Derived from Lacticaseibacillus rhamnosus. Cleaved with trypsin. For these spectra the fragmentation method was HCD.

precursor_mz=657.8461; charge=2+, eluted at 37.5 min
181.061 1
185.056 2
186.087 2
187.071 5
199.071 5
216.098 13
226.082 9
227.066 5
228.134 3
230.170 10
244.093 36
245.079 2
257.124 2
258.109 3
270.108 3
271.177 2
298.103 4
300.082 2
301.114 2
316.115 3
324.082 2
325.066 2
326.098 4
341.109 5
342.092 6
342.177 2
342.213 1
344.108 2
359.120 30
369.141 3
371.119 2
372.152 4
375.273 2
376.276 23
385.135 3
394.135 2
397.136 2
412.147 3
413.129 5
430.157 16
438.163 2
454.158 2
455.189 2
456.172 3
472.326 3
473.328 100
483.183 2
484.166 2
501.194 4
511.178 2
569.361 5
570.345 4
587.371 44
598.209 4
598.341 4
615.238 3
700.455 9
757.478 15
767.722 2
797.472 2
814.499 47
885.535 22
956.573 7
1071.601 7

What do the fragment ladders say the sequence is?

A precursor at m/z 657.8461 with charge 2+ means a neutral mass of 1313.678 Da.

y ladder, read from the C-terminal end, beginning with water plus a proton (19.018):
y1 376.276: +357.258 = K(+229.16)
y2 473.328: +97.052 = P
y3 587.371: +114.043 = N
y4 700.455: +113.084 = L/I
y5 757.478: +57.023 = G
y6 814.499: +57.021 = G
y7 885.535: +71.036 = A
y8 956.573: +71.038 = A
y9 1071.601: +115.028 = D
Delta mass, final y ion to intact peptide (MH+): 243.08 = maybe D + Q, or E + N, or G + W; order not shown

b series, N-terminal end first, starting from the mass of a proton (1.007):
b2 244.093: +243.086 = maybe D + Q, or E + N, or G + W; order not shown
b3 359.120: +115.027 = D
b4 430.157: +71.037 = A
b5 501.194: +71.037 = A
b? 615.238: +114.044 = maybe N, or G + G

Putting the steps together: (243.086 Da)DAAGGLNPK(+229.16). This is not a full sequence. L is written for L/I.

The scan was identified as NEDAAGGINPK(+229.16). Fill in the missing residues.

The gap of 243.086 is NE, calculated 243.086.
Its calculated mass is 1313.678 Da, and the precursor gives 1313.678.

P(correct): 0.99
Annotated peaks: internal AGG at 186.087 | internal DA at 187.071 | a2+ at 216.098 | b2-H2O+ at 226.082 | b2-NH3+ at 227.066 | internal IN at 228.134 | whole tag at 230.170 | b2+ at 244.093 | internal ED at 245.079 | internal AAGG at 257.124 | internal DAA at 258.109 | internal EDA-H2O at 298.103 | internal EDA at 316.115 | b3-H2O+ at 341.109 | b3-NH3+ at 342.092 | internal GGIN at 342.177 | b3+ at 359.120 | y1+ at 376.276 | b4-H2O+ at 412.147 | b4-NH3+ at 413.129 | b4+ at 430.157 | y2+ at 473.328 | b5-H2O+ at 483.183 | b5-NH3+ at 484.166 | b5+ at 501.194 | y3-H2O+ at 569.361 | y3-NH3+ at 570.345 | y3+ at 587.371 | b7-NH3+ at 598.209 | b7+ at 615.238 | y4+ at 700.455 | y5+ at 757.478 | y6-NH3+ at 797.472 | y6+ at 814.499 | y7+ at 885.535 | y8+ at 956.573 | y9+ at 1071.601